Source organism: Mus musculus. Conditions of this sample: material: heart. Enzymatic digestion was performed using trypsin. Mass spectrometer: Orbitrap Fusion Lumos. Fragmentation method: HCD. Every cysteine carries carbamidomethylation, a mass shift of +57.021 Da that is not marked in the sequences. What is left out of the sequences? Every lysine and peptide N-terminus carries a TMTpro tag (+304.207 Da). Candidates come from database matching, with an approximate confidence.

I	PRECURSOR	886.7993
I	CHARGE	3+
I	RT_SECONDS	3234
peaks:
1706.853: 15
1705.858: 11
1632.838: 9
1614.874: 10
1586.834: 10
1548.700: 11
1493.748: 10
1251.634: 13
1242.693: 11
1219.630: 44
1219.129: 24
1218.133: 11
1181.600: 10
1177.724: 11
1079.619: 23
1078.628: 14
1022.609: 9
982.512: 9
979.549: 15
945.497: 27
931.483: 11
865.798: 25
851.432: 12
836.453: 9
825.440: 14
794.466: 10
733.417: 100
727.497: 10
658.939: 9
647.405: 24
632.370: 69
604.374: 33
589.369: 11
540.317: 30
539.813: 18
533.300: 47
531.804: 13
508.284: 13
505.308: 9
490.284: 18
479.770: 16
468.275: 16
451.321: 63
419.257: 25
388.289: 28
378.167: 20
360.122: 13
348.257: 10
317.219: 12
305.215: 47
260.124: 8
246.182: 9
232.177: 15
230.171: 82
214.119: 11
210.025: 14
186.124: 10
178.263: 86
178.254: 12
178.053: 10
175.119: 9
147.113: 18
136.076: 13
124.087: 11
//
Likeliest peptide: NNVTPDMM[Oxidation]EEMYKK (confidence 50%); NNVTPDM[Oxidation]MEEMYKK (confidence 45%)
These differ only in where the modification sits.
Protein match: Large ribosomal subunit protein uL18 (Rpl5, P47962)
Location: 229-242
Observed mass: 2657.376 Da
Labelled peaks (first sequence): 451.321 = y1; 1177.724 = y4; 589.369 = y4²⁺; 419.257 = b1; 533.300 = b2; 632.370 = b3; 733.417 = b4; 945.497 = b6; 1548.700 = b11-CH4SO; 505.308 = a2; 604.374 = a3; 136.076 = imm(Y); 305.215 = intact tag